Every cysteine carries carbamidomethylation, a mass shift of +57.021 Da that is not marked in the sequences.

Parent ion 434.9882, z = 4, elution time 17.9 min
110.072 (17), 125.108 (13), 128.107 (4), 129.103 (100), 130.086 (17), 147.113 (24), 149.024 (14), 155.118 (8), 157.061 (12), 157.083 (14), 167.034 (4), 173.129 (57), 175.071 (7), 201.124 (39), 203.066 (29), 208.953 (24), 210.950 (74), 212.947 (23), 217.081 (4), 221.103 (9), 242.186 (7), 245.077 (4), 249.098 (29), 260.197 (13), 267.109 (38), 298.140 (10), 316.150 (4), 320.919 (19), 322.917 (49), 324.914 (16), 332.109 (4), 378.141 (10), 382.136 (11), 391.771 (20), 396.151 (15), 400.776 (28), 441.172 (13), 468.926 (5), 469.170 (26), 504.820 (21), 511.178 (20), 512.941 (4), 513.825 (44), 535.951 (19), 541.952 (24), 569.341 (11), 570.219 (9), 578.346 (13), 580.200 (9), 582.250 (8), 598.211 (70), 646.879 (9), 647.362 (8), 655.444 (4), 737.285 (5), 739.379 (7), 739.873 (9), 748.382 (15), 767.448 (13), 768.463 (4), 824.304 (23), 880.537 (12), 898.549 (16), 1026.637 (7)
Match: LSDEHEPEQRKKIK (prob. 99%)
Elemental formula: C74H125N23O25; Theoretical neutral mass: 1735.9217 Da; Explained intensity: 47%; From protein: Lariat debranching enzyme (DBR1, Q9UK59); Species: Homo sapiens; Measured neutral mass: 1735.924 Da; Stretches of unproven order: P7-E8, Q9-K12
Interpreted peaks:
147.113,y1
260.197,y2
400.776,y6^2
1026.637,y8
513.825,y8^2
578.346,y9^2
646.879,y10^2
512.941,y12^3
541.952,y13^3
201.124,b2
316.150,b3
582.250,b5
739.379,b12^2
129.103,y1-18
130.086,y1-17
242.186,y2-18
504.820,y8-18^2
569.341,y9-18^2
298.140,b3-18
173.129,a2
332.109,int. SDE
378.141,int. EHE-18
382.136,int. DEH
396.151,int. EHE
469.170,int. SDEH
511.178,int. DEHE
767.448,int. PEQRKK
110.072,imm(H)

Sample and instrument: Sample from Homo sapiens. Digestion enzyme: trypsin. These are HCD spectra.